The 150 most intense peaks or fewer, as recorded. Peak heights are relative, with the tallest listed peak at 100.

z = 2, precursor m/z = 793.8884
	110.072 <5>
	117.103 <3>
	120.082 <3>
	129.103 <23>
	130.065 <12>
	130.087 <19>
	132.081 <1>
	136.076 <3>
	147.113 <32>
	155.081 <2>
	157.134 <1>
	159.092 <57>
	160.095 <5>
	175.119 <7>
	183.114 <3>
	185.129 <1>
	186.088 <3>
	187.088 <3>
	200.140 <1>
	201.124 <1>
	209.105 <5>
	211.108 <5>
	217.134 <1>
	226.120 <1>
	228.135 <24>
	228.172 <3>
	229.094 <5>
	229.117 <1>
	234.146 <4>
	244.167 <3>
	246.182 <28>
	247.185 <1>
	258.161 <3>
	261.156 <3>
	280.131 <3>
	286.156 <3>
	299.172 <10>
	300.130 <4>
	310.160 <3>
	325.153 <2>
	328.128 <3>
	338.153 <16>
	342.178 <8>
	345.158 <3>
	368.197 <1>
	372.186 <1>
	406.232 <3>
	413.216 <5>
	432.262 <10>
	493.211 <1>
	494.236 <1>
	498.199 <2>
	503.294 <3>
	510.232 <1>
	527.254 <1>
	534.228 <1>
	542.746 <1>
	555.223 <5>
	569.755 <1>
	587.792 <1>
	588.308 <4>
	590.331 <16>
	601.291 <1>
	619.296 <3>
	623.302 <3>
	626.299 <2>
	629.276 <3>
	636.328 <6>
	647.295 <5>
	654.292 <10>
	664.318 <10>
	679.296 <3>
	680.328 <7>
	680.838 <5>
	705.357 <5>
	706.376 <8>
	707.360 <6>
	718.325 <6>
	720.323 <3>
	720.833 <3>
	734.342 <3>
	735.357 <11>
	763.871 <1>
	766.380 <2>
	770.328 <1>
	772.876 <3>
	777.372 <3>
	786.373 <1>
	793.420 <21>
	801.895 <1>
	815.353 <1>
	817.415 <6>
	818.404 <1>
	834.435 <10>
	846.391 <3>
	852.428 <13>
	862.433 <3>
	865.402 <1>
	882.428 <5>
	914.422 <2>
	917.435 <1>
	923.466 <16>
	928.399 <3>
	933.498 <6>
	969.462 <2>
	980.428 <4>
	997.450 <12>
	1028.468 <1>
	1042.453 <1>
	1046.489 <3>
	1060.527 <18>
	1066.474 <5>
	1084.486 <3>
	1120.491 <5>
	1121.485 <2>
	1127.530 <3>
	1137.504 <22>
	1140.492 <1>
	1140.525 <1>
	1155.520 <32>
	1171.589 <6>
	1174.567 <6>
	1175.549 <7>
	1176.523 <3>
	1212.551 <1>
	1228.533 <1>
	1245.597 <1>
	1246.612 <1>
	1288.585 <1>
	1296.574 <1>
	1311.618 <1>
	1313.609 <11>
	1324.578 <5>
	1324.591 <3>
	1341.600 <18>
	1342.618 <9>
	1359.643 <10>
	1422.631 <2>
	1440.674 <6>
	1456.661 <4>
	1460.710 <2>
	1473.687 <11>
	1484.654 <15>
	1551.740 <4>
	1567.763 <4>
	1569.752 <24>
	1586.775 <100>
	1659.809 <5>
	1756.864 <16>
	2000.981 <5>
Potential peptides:
- LNNANHAFDSAWVK: 99%
Molecular formula: C71H103N21O21
Calculated monoisotopic mass: 1585.7637 Da
Mass error: -0.9 ppm
Bonds covered: 13 of 13
Protein's organism: Sordaria macrospora
What each peak is:
imm(H): 110.072
imm(F): 120.082
y1-H2O+: 129.103
y1-NH3+: 130.087
y1+: 147.113
imm(W): 159.092
imm(W) isotope: 160.095
int. NA: 186.088
a2+: 200.140
int. HA: 209.105
b2-NH3+: 211.108
b2+: 228.135
y2-H2O+: 228.172
int. NN: 229.094
y2+: 246.182
y2+ isotope: 247.185
int. WV-CO: 258.161
int. WV: 286.156
int. NNA: 300.130
b3-NH3+: 325.153
b3+: 342.178
int. SAW: 345.158
b4+: 413.216
y3+: 432.262
y4+: 503.294
b5-NH3+: 510.232
b5+: 527.254
b10-NH3++: 534.228
b10++: 542.746
b11-NH3++: 569.755
y10++: 587.792
y5+: 590.331
y11++: 623.302
a6+: 636.328
b6-NH3+: 647.295
b6+: 664.318
y12++: 680.328
y6+: 705.357
a7+: 707.360
b7-NH3+: 718.325
b13++: 720.833
b7+: 735.357
y7+: 852.428
b8-NH3+: 865.402
b8+: 882.428
y8+: 923.466
a9+: 969.462
b9-NH3+: 980.428
b9+: 997.450
y9+: 1060.527
b10-H2O+: 1066.474
b10+: 1084.486
a11+: 1127.530
b11-H2O+: 1137.504
b11+: 1155.520
y10+: 1174.567
y11+: 1245.597
a12+: 1313.609
b12-NH3+: 1324.578
b12+: 1341.600
y12+: 1359.643
b13+: 1440.674
y13-NH3+: 1456.661
y13+: 1473.687
parent+: 1586.775

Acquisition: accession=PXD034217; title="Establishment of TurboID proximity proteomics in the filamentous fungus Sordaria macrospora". Sample organism: Sordaria macrospora. Sample details: material: mycelium; medium: Sordaria Westergaard's medium with 50 nM biotin and 40 mg/L arginine; time: 4 days growth; treatment: biotin boost 10 µM, 30 min; extract: biotin affinity purification (Strep-Tactin). The digest was prepared with trypsin. Measurements were performed with Q Exactive HF as the instrument. Where isotope peaks gave a fragment's charge, it was converted to its singly charged m/z.